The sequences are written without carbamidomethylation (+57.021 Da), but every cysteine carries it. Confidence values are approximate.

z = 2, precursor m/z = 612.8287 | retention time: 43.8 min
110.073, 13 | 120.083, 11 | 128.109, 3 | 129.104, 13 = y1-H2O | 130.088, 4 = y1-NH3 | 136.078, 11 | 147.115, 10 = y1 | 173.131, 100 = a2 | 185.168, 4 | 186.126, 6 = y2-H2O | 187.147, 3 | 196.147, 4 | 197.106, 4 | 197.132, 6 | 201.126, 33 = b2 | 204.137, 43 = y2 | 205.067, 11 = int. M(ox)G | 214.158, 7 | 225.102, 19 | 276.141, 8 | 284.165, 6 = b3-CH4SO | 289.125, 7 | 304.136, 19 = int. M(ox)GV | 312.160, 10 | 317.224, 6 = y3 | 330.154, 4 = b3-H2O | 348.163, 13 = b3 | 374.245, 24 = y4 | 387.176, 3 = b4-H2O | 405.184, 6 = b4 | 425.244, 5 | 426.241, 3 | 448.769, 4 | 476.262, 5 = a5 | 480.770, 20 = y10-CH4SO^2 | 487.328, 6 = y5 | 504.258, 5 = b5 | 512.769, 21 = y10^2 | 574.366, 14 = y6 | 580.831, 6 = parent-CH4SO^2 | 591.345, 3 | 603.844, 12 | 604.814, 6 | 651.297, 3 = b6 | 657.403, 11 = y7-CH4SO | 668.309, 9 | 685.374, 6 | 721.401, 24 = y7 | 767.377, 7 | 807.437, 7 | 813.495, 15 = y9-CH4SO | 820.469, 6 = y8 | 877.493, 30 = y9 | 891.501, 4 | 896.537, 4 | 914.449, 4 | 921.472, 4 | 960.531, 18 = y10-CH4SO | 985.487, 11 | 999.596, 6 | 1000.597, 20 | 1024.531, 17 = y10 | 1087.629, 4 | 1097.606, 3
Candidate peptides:
* SIM(ox)GVM(ox)SLGIGK 99%
Formula: C51H93N13O17S2; Monoisotopic mass: 1223.6254 Da; Mass error: +14.3 ppm; Bonds covered: 10 of 11; Source protein: Phosphocarrier protein HPr (ptsH, A0A1D2KKG1); Position in protein: 46-57; Species: Brochothrix thermosphacta; Precursor neutral mass: 1223.643 Da; Order not fixed by the main ion series: S1-I2
Probably mixed in: QIAFVSENYR (2+, m/z 613.82): y5 at 668.309; y6 at 767.377; y7 at 914.449; y8 at 985.487

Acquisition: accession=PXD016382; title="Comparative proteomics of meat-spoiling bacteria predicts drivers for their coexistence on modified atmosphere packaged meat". Sample details: material: bacterial cells; medium: meat simulation medium; time: exponential growth phase. enzyme=trypsin. Fragmentation: HCD; instrument: Q Exactive HF-X.